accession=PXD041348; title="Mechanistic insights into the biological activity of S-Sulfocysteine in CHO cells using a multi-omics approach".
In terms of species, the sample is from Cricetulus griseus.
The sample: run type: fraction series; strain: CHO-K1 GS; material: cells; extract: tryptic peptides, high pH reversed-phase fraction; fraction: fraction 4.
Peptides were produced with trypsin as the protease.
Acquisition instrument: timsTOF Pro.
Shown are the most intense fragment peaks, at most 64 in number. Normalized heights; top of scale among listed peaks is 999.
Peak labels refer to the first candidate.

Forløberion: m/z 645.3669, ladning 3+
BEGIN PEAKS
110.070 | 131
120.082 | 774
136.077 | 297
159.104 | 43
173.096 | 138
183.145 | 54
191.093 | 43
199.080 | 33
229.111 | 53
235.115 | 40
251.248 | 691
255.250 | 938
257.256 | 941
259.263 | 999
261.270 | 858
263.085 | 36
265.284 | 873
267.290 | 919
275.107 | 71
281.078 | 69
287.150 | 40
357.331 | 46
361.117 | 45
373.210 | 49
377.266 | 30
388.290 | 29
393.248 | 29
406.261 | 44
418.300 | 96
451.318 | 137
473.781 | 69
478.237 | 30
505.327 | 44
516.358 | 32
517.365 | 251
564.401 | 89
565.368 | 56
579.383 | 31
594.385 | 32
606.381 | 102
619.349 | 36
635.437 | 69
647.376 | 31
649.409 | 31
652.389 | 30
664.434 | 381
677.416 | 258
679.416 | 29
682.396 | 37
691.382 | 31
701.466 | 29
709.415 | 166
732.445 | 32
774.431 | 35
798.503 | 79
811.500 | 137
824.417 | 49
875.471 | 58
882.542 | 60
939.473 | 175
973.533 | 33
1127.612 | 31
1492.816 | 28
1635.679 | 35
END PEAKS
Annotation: y1 +K[TMTpro] = 451.318, y2 +N = 565.368, y3 +S = 652.389, y4 +G = 709.415, b1 +[TMTpro]-L = 418.300, b2 +V = 517.365, b3 +F = 664.434, b4 +F = 811.500, b5 +A = 882.542, immonium F = 120.082
Candidate: [TMTpro]-LVFFAEDVGSNK[TMTpro] (secure)
Modified residues: a TMTpro tag on the N-terminus and a TMTpro tag on K12
Theoretical neutral mass: 1933.0806 Da
Matched intensity: 19%
Backbone bonds with an ion: 9 of 11
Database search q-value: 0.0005
Likely interfering peptide: [TMTpro]-TVTAM[Oxidation]DVVYALK[TMTpro] (3+, m/z 645.71): b2 = 505.327, y2 = 564.401, b3 = 606.381, y3 = 635.437, b4 = 677.416, y4 = 798.503, b6 = 939.473